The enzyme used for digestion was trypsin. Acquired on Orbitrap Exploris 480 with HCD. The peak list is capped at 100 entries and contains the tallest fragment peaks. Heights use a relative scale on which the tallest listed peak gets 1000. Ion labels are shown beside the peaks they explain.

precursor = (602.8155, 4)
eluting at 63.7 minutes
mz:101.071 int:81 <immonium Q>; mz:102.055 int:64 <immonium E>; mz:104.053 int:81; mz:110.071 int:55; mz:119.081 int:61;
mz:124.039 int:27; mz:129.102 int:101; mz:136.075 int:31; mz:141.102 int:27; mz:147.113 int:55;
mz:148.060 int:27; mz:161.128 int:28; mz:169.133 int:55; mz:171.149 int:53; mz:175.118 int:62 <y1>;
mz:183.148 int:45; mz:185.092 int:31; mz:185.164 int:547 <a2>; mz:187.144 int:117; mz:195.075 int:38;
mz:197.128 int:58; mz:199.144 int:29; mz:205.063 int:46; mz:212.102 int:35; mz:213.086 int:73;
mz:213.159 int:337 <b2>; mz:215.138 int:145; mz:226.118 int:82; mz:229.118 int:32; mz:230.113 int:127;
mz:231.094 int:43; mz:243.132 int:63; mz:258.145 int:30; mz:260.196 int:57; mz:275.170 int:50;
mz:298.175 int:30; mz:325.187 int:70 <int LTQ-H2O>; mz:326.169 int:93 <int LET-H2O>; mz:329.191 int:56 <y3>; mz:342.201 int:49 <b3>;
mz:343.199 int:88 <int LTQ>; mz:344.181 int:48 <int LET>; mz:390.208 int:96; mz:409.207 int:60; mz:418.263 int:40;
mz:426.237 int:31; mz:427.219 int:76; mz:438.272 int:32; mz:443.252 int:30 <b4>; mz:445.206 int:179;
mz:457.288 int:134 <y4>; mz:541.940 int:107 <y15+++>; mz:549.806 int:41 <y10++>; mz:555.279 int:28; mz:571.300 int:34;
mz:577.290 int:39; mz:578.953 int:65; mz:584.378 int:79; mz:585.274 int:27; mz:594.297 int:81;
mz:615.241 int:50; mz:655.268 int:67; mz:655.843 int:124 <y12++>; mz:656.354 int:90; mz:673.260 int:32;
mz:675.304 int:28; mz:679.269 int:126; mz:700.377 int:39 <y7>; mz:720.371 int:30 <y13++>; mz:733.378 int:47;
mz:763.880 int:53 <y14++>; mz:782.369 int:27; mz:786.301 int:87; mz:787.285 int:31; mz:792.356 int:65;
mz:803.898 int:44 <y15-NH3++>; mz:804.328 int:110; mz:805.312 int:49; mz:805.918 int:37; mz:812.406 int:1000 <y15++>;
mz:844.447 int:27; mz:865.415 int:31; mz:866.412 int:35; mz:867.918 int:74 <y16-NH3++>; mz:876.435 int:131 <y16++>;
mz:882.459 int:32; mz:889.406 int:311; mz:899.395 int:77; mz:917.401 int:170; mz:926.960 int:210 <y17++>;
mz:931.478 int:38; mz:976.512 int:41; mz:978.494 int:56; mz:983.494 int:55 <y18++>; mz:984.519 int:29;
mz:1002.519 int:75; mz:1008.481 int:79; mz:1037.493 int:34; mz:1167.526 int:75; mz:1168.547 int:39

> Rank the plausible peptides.
VLETLTQPSEPDREIGADKPGR, 0.99

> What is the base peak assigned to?
The ion at m/z 812.406 is y15++, corresponding to the last 15 residues (PSEPDREIGADKPGR), charge 2+.

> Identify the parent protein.
Host attachment protein (RL1485, Q1MJ80, Rhizobium johnstonii), residues 36 to 57; the same sequence is also encoded elsewhere (other genes: 4).

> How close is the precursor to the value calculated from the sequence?
The deviation from the calculated m/z of 602.8159 is -0.6 ppm.